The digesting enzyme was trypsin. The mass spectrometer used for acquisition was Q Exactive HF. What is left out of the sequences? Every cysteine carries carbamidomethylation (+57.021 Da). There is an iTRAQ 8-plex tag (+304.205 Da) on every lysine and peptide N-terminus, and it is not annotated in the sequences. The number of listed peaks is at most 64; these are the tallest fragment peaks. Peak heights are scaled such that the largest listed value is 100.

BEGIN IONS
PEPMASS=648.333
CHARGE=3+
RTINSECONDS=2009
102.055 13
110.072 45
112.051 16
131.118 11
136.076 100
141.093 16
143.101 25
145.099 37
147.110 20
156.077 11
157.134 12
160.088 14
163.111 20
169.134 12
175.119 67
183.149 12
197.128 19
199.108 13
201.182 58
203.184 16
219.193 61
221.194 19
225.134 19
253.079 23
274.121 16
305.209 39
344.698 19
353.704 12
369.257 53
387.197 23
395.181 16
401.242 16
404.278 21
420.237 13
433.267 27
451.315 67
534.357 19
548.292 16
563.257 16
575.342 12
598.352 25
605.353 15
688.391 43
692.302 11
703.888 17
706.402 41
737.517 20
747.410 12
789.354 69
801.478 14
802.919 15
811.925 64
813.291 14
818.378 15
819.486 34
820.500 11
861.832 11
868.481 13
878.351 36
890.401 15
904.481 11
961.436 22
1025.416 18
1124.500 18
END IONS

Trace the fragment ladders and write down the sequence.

Taking the precursor at m/z 648.333 with its charge of 3+, we get a neutral mass of 1941.977 Da.

From the C-terminus, the y series, with water plus one proton (19.018) as its origin:
y1 175.119: +156.101 = R
y(n) 563.257: +388.138 = a gap that this step does not resolve
y(n) 692.302: +129.045 = E
y(n) 789.354: +97.052 = P
y(n) 890.401: +101.047 = T
y(n) 961.436: +71.035 = A
y(n) 1124.500: +163.064 = Y
From the last y ion to the whole peptide (MH+): 818.48 = a gap that this step does not resolve

For the b series, read from the N-terminus and start from a proton (1.007):
b1 433.267: +432.260 = Q with the terminal +304.21
b3 605.353: +172.086 = a gap, perhaps A + T
b4 706.402: +101.049 = T
b5 819.486: +113.084 = L/I

Together the steps give Q[172.086 Da]TLYATPE[388.138 Da]R, with each open stretch written as its mass. L is written for L/I.

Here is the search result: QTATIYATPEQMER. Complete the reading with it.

- TA: calculated 172.085, observed 172.086
- QME: calculated 388.142, observed 388.138
Its calculated mass is 1941.977 Da, and the precursor gives 1941.977.

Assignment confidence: 99%
Ions assigned: {"Imm-Y": 136.076, "y6": 789.354, "y1": 175.119, "b4-H2O": 688.391, "b4": 706.402, "b5": 819.486, "b1": 433.267, "y8": 961.436, "y9": 1124.500, "y6 2+": 395.181, "y4": 563.257, "b3": 605.353, "y7": 890.401, "b5-H2O": 801.478, "Imm-E": 102.055, "y5": 692.302}